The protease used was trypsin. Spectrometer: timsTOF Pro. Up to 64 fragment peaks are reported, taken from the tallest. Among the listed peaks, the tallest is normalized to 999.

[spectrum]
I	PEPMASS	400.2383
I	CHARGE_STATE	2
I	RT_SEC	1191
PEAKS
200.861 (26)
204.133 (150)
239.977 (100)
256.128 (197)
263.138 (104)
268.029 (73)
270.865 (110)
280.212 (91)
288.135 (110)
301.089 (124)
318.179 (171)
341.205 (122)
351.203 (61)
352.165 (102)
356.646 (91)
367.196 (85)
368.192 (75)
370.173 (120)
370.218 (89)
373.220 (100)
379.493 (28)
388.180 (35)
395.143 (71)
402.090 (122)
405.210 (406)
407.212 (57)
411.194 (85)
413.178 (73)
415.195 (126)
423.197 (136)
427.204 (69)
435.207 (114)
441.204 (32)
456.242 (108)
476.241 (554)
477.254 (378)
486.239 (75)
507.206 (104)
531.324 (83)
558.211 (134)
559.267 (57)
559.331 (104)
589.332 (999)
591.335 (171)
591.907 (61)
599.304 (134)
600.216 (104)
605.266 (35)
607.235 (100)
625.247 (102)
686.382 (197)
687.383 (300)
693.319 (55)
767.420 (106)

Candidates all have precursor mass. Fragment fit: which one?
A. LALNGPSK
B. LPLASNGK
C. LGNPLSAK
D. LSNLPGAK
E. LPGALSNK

Answer: B
Count of matched b and y ions: 1 for A, 6 for B, 1 for C, 1 for D and 2 for E.

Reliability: confident
Annotated peaks:
ion	m/z
y2	204.13
y3	318.18
y4	405.21
y5	476.24
y6	589.33
y7	686.38
y4-NH3	388.18